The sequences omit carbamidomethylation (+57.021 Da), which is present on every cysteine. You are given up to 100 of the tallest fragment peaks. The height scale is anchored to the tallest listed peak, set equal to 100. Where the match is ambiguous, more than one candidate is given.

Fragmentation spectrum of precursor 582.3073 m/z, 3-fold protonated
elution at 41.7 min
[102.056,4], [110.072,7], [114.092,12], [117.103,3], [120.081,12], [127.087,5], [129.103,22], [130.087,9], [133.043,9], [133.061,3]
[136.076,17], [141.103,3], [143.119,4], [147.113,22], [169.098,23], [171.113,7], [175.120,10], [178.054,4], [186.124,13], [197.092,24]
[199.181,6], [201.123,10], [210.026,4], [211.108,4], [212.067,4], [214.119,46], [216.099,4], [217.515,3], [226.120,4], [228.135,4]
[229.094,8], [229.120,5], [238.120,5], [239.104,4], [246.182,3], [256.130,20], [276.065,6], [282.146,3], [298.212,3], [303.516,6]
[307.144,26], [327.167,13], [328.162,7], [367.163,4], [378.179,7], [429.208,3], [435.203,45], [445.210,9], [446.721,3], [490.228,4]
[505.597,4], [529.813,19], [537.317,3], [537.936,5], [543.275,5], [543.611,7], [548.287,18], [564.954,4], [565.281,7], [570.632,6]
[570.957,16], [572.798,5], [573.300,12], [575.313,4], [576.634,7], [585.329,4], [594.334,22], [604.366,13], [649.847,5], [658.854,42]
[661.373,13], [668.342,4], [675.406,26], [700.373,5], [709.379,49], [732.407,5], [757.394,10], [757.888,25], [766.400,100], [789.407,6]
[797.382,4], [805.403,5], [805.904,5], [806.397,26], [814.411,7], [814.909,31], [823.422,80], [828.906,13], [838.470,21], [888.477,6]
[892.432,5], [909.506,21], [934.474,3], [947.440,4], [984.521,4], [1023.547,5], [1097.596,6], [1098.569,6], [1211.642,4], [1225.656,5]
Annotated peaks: y1 147.113; y2 307.144; y3 378.179; y4 435.203; y5 548.287; y6 661.373; y7 732.407; y10²⁺ 529.813; y11²⁺ 594.334; y12²⁺ 658.854; y13²⁺ 709.379; y14²⁺ 766.400; y15²⁺ 823.422; b2 214.119; b3 328.162; b4 429.208; y1-H2O 129.103; y1-NH3 130.087; y11-H2O²⁺ 585.329; y12-H2O²⁺ 649.847; y13-H2O²⁺ 700.373; y14-H2O²⁺ 757.394; y14-NH3²⁺ 757.888; y15-H2O²⁺ 814.411; y15-NH3²⁺ 814.909; b2-NH3 197.092; a2 186.124; precursor-NH3³⁺ 576.634; int IG-CO 143.119; int IG 171.113; int NT 216.099; int NN 229.094; int LAL 298.212; Imm-E 102.056; Imm-C(cam) 133.043
Top candidate: VNNTEEGRLALIGACK [0.99]
Modified residues: only the fixed ones
Theoretical neutral mass: 1743.8938 Da
Precursor error: +3.6 ppm
Bond coverage: 13 of 15

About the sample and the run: Organism: Cohnella sp. Sample conditions: strain: 56 VKM B-36720; genome: JAZDQE000000000; material: culture supernatant (secretome); extract: in-gel tryptic digest. The protease used was trypsin. Instrument and fragmentation method: Q Exactive HF, HCD.